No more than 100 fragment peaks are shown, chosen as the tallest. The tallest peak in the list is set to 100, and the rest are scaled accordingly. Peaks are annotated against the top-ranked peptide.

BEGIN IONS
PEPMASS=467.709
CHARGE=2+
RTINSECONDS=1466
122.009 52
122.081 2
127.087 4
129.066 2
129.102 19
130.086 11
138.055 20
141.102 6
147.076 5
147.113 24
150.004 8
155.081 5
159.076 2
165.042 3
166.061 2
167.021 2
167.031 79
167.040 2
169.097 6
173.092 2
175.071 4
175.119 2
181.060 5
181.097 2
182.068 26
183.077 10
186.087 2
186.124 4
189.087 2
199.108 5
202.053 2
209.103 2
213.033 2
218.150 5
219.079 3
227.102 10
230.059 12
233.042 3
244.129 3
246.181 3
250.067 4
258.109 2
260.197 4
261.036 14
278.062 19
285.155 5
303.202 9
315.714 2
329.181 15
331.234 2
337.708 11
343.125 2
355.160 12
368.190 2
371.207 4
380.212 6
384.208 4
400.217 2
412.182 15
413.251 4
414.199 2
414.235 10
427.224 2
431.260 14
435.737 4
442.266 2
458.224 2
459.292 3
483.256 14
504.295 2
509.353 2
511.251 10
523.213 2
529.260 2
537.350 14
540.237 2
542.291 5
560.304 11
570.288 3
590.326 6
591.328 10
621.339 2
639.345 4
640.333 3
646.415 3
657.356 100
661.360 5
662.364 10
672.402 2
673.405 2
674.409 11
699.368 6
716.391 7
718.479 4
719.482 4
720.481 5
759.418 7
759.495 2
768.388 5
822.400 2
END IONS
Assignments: {"y6": 657.36, "a1": 122.01, "y1": 147.11, "y1-H2O": 129.10, "b2": 278.06, "y6²⁺": 329.18, "internal PEQG": 412.18, "b2-NH3": 261.04, "y4": 431.26, "internal QPE": 355.16, "y1-NH3": 130.09, "y5": 560.30, "y4-NH3": 414.24, "internal PEQGV": 511.25, "y3": 303.20, "internal QGV": 285.16, "y7-NH3": 768.39, "y5-H2O": 542.29, "y7-H2O²⁺": 384.21, "y6-H2O": 639.35, "a2": 250.07, "y4-H2O": 413.25, "y6-NH3": 640.33, "y2": 246.18, "internal EQGV": 414.20}
Peptide: C[Methylthio]QPEQGVK (prob. 0.99)
Modified residues: methylthio (MMTS) blocking on C1; Formula: C37H63N11O13S2; Share of listed intensity explained: 46%; Cleavages seen: 6 of 7; Cleavage: one end was not made by the enzyme; Residues the ladder does not order: C1-Q2

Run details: Sample from Marchantia polymorpha. For digestion, trypsin was used. The measurements used Orbitrap Exploris 480 as the mass spectrometer and HCD for fragmentation.